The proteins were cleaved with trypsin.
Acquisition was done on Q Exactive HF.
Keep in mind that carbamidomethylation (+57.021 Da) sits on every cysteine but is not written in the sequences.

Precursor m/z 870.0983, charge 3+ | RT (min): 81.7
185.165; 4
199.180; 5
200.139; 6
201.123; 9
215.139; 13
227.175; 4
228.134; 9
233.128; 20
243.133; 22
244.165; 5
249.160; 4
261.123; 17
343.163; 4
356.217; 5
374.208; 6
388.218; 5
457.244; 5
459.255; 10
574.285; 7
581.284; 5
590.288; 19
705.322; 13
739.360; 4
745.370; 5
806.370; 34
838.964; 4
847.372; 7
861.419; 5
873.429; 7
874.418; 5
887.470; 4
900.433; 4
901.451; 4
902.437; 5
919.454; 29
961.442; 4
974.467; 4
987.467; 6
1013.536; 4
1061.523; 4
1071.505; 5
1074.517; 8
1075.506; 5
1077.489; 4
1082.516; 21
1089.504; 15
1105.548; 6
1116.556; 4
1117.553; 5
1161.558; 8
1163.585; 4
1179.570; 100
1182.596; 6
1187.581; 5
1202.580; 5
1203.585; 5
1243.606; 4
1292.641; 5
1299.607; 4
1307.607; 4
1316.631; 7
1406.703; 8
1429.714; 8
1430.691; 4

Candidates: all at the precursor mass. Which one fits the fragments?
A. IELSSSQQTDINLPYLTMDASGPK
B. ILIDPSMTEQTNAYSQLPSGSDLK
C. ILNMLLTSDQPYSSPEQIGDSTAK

A = IELSSSQQTDINLPYLTMDASGPK. Compare the matched b and y ions: 20 for A, 2 for B and 1 for C.

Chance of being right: 0.99
Fragment matches: 200.139 -> int. IN-CO; 201.123 -> int. LS; 215.139 -> a2; 228.134 -> int. IN; 233.128 -> int. PY-CO; 243.133 -> b2; 244.165 -> y2; 261.123 -> int. PY; 343.163 -> int. DIN; 356.217 -> b3; 374.208 -> int. LPY; 388.218 -> y4; 459.255 -> y5; 574.285 -> y6; 581.284 -> y11-H2O²⁺; 590.288 -> y11²⁺; 705.322 -> y7; 745.370 -> b7; 806.370 -> y8; 873.429 -> b8; 901.451 -> y9-H2O; 919.454 -> y9; 1074.517 -> y20-H2O²⁺; 1082.516 -> y10; 1089.504 -> b10; 1161.558 -> y11-H2O; 1179.570 -> y11; 1202.580 -> b11; 1203.585 -> b11 iso1; 1292.641 -> y12; 1299.607 -> b12-NH3; 1316.631 -> b12; 1406.703 -> y13; 1429.714 -> b13